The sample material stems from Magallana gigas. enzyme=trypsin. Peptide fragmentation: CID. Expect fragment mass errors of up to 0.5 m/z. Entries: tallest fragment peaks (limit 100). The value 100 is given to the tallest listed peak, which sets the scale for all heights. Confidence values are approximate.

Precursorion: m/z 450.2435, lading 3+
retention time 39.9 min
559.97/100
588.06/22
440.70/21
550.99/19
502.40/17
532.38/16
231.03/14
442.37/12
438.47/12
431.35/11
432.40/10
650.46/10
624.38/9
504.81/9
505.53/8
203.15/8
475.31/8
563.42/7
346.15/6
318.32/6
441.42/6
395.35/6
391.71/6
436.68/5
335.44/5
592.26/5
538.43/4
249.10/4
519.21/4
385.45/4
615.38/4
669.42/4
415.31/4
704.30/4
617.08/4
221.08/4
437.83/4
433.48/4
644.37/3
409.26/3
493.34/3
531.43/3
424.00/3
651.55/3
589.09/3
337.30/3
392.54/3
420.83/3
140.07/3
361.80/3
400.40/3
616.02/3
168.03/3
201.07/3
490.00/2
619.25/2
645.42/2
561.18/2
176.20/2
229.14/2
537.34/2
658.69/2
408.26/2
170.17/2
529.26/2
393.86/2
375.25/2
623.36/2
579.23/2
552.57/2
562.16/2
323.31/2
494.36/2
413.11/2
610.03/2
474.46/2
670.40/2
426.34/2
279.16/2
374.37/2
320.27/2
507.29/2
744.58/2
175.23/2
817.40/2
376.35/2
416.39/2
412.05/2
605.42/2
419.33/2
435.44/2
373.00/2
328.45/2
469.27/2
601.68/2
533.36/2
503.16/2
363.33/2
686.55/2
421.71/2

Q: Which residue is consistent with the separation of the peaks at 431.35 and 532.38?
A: Observed difference: 101.03. Matching residue: threonine (T). Residue mass: 101.05.

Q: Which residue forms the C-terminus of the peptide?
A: It is lysine (K).

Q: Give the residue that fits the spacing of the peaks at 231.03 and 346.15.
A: The gap is 115.12, which matches aspartate (D), residue mass 115.03.

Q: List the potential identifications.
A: TEDMKVLTLGNK
Estimated confidence: 99%
Competing matches: none close

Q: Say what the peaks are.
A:
203.15  a2
231.03  b2
346.15  b3
409.26  b7^2+
431.35  y4
502.40  y9^2+
532.38  y5
533.36  y5 M+1
550.99  y10-18^2+
559.97  y10^2+
624.38  y11^2+
704.30  b6

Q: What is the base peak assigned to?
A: The ion y10^2+ gives the peak at m/z 559.97; it corresponds to the last 10 residues (DMKVLTLGNK), charge 2+.